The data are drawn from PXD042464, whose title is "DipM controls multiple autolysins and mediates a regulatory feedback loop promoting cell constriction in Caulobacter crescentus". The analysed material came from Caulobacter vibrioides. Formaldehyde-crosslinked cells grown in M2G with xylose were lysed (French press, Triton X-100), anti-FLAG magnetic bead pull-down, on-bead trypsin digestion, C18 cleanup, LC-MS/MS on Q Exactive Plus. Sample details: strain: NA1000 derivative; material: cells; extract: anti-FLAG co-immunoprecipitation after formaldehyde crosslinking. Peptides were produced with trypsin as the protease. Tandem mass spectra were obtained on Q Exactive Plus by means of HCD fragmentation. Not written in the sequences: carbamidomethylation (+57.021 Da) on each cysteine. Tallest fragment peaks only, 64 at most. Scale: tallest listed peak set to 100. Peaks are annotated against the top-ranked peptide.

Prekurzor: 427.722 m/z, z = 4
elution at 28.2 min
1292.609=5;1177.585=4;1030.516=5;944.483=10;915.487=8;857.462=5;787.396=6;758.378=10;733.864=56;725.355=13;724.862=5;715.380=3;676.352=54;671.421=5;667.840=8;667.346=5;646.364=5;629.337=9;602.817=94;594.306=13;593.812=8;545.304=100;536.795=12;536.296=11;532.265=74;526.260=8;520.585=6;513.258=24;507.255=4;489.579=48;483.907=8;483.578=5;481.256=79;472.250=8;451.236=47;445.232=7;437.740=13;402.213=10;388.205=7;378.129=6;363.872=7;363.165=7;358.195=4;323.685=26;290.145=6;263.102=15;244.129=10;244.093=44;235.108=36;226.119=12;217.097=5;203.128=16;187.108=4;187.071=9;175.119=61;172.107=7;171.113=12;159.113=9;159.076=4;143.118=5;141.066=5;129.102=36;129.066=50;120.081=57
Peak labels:
120.081 → Imm-F
129.066 → int GA
143.118 → a2
159.076 → int AD-CO
159.113 → int SV-CO
171.113 → b2
175.119 → y1
187.071 → int AD
187.108 → int SV
235.108 → int DF-CO
244.093 → int GAD
244.129 → int DK
263.102 → int DF
290.145 → y2
323.685 → y5^2
363.872 → y9^3
378.129 → int DFD
388.205 → y6^2
402.213 → y10^3
437.740 → y7^2
451.236 → y11^3
472.250 → y8-H2O^2
481.256 → y8^2
489.579 → y12^3
513.258 → y13^3
532.265 → y14^3
536.296 → y9-H2O^2
536.795 → y9-NH3^2
545.304 → y9^2
593.812 → y10-H2O^2
594.306 → y10-NH3^2
602.817 → y10^2
629.337 → y5-NH3
646.364 → y5
667.346 → y11-H2O^2
667.840 → y11-NH3^2
676.352 → y11^2
724.862 → y12-H2O^2
725.355 → y12-NH3^2
733.864 → y12^2
758.378 → y6-NH3
944.483 → y8-NH3
Leading candidate: IGADFDKSVESIRDR (confidence 0.99)
Molecular formula: C72H118N22O26
Explained intensity: 87%
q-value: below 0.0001
Taxon: Caulobacter vibrioides
Neutral mass: 1706.859 Da
Residues the ladder does not order: S11-R13